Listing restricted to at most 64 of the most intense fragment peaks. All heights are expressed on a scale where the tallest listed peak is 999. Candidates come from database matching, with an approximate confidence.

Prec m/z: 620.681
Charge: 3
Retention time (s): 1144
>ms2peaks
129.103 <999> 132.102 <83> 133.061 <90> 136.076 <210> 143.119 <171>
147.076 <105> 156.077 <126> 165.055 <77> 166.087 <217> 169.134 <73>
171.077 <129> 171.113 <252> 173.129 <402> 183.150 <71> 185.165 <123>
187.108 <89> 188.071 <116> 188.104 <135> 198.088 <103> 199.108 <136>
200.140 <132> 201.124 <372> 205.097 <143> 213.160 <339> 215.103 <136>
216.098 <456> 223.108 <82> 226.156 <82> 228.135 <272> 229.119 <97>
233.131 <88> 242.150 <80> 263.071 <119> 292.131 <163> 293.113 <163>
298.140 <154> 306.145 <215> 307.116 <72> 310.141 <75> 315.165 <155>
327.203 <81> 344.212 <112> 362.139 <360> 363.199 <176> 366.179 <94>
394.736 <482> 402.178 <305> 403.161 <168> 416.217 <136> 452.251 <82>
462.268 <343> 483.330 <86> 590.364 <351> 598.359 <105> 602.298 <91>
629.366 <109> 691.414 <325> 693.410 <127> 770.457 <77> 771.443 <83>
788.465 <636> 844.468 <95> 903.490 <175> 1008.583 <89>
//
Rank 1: VDM(+15.99)IKAGIIDPTKVSRT
Estimated confidence: secure, 99%
Other candidates: n/a
Modified residues: oxidation on M3; Molecular formula: C80H142N22O26S; Matched intensity: 34%; Bond coverage: 11 of 16; Source protein: Chaperonin GroEL (groEL, A0A0K2G9S5); Protein positions: 485-501; Taxon: Nitrospira moscoviensis; Termini: one end was not made by the enzyme; Order not fixed by the main ion series: V1-D2, A6-I8, S15-T17
Assignments:
363.199 y3
462.268 y4
590.364 y5
691.414 y6
788.465 y7
394.736 y7²⁺
903.490 y8
452.251 y8²⁺
629.366 y12²⁺
693.410 y13²⁺
215.103 b2
362.139 b3
844.468 b8
770.457 y7-H2O
771.443 y7-NH3
298.140 b3-CH4SO
187.108 a2
242.150 internal-AGI
327.203 internal-PTK

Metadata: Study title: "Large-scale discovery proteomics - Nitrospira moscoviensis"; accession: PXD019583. The analysed material came from Nitrospira moscoviensis. Conditions of this sample: strain: M-1; genome: NZ_CP011801.1; material: cells; medium: NOB mineral salts medium with nitrite; setting: membrane bioreactor, steady state; extract: membrane protein fraction (DDM solubilised). The digest was prepared with chymotrypsin. Acquisition instrument: Q Exactive.